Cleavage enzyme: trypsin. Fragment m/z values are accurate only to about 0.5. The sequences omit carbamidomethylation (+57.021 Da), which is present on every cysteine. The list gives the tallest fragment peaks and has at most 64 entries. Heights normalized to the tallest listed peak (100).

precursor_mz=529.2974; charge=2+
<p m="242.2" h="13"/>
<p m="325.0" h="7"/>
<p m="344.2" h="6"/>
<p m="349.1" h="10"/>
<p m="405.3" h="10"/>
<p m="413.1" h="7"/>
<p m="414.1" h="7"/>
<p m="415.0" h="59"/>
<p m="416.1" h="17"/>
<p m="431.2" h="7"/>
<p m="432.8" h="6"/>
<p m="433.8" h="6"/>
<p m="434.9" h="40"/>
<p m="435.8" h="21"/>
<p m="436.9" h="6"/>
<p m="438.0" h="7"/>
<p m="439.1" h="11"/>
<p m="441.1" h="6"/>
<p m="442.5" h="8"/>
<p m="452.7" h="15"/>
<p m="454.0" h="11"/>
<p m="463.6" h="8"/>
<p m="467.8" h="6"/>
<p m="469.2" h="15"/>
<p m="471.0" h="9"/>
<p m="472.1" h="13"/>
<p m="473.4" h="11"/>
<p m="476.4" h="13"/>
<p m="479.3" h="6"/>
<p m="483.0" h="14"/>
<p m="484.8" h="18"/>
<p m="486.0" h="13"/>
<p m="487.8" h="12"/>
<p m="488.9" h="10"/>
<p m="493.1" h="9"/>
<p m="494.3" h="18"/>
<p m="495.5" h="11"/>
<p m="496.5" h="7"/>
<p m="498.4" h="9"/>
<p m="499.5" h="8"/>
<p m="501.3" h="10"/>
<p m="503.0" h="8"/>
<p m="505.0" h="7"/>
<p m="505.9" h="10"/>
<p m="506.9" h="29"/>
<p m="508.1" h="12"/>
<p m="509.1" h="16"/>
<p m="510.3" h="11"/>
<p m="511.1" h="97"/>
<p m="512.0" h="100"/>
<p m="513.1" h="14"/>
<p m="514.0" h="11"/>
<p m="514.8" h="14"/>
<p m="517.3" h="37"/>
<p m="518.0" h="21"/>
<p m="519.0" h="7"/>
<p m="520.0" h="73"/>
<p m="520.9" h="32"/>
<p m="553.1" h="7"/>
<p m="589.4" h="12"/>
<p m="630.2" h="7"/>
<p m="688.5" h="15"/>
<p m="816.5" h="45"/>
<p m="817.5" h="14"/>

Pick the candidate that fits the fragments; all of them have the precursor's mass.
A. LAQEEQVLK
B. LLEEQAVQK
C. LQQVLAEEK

Best fit: C

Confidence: 0.95
Peak labels: 405.3 = y(3); 476.4 = y(4); 589.4 = y(5); 688.5 = y(6); 816.5 = y(7); 242.2 = b(2); 469.2 = b(4); 520.0 = prec-H2O^2; 817.5 = y(7)+i